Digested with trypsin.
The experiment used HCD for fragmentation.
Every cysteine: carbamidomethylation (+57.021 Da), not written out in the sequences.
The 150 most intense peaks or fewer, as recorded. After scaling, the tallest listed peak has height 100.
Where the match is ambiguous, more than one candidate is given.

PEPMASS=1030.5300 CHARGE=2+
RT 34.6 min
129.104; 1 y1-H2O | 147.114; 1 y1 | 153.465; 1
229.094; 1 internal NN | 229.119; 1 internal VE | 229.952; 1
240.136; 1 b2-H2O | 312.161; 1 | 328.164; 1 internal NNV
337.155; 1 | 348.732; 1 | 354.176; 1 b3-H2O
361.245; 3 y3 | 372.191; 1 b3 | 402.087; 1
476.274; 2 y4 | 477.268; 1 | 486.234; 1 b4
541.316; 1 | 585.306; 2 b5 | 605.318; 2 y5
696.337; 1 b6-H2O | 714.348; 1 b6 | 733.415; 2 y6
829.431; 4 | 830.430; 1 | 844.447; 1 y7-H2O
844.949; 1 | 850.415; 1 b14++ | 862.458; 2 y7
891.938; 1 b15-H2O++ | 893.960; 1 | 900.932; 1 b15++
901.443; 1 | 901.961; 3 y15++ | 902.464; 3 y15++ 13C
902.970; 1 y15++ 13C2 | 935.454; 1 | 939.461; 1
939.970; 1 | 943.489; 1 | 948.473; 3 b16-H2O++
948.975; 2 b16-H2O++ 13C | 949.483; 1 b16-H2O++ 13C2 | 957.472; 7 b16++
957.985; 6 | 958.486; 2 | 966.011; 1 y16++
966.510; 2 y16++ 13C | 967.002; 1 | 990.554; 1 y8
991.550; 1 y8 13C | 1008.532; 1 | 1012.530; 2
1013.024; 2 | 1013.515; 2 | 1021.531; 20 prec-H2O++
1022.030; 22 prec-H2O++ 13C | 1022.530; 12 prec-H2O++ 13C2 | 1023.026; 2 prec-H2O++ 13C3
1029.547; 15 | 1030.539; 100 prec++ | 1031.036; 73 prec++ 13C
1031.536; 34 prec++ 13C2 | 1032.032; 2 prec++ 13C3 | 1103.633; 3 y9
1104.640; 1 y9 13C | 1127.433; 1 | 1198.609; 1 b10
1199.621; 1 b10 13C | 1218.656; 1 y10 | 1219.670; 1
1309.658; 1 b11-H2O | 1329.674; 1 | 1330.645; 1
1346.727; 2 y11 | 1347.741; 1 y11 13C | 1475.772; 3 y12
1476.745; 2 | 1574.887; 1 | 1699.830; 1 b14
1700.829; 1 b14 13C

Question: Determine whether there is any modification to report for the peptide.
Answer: No, none to report.

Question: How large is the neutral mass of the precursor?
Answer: 2059.045 Da, where the mass equals 2 times (m/z − 1.00728).

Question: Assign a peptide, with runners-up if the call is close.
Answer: {"EKNNVEQDLKEKEDTIK": "confident"}